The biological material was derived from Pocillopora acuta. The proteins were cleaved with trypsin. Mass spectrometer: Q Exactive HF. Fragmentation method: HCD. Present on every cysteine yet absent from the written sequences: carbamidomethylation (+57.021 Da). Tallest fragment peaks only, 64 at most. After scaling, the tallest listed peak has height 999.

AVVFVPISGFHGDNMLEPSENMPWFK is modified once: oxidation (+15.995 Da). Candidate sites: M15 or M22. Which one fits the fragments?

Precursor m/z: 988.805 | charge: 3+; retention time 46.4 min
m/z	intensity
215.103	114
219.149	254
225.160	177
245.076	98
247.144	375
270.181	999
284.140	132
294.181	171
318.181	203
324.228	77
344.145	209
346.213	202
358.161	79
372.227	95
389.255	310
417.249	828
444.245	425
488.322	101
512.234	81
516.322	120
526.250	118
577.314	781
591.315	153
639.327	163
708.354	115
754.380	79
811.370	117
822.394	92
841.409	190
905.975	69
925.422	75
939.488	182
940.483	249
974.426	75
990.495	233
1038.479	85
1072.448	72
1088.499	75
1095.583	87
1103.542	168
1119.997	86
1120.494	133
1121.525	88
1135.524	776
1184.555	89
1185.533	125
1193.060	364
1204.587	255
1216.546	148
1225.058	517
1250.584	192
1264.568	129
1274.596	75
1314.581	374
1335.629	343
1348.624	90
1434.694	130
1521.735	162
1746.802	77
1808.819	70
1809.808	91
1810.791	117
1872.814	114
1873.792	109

The location is M15: AVVFVPISGFHGDNM(+15.99)LEPSENMPWFK. The modification must be on M15, not on M22, to fit y5 at 708.354, y9 at 1135.524 and y10 at 1264.568.

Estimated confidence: almost certain, 99%
Marked peaks:
219.149,VF-CO internal
247.144,VF internal
270.181,b3
284.140,PW internal
294.181,y2
346.213,VVF internal
389.255,a4
417.249,b4
488.322,a5
516.322,b5
577.314,y4
639.327,PISGFH internal
708.354,y5
811.370,y13-NH3++
822.394,y6
974.426,y16++
1038.479,y8
1119.997,y19++
1120.494,y19++ isotope
1135.524,y9
1185.533,b22-H2O++
1193.060,y21-CH4SO++
1216.546,y21-NH3++
1225.058,y21++
1264.568,y10
1274.596,y22++
1810.791,y15